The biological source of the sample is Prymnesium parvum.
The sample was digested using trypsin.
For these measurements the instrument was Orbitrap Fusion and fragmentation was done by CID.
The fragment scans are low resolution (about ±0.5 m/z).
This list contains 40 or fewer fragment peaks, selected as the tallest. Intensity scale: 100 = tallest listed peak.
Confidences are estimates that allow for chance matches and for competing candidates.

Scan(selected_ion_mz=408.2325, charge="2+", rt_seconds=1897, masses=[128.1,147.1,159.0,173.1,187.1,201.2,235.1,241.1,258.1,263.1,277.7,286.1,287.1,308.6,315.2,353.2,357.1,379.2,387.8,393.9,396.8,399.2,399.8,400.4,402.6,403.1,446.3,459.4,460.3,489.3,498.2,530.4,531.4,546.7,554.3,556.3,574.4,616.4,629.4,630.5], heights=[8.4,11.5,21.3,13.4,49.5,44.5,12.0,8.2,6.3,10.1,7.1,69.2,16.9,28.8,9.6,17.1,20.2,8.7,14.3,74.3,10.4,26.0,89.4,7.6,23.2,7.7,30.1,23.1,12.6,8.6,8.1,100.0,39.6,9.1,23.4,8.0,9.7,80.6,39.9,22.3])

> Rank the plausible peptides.
DAVAGALAK [highly likely, 95%]

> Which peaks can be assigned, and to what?
147.1 = y(1)+, 159.0 = a(2)+, 187.1 = b(2)+, 258.1 = a(3)+, 286.1 = b(3)+, 315.2 = y(7)++, 357.1 = b(4)+, 399.2 = precursor-H2O++, 459.4 = y(5)+, 530.4 = y(6)+, 531.4 = y(6)+ 13C, 629.4 = y(7)+